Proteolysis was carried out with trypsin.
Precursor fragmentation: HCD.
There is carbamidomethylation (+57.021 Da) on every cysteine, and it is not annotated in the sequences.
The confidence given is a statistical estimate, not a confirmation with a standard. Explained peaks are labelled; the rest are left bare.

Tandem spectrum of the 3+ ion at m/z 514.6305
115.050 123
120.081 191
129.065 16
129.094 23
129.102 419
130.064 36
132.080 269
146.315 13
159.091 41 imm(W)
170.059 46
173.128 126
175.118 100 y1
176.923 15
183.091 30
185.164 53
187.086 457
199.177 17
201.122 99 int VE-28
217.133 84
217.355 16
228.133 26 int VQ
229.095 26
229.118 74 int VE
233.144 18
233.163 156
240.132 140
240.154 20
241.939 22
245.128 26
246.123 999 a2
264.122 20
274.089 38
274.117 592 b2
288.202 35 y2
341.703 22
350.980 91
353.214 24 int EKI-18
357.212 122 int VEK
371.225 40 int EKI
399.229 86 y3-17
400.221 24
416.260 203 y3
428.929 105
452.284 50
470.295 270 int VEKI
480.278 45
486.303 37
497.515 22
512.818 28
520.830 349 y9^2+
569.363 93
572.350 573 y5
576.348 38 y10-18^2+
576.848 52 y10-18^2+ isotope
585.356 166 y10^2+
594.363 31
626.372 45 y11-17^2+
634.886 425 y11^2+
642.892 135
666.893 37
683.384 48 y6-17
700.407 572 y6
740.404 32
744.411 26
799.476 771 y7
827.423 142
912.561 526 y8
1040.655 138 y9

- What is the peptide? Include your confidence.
  SWVEKIVQGVQLR
Confidence: confident, 99%
Alternative assignments: none in contention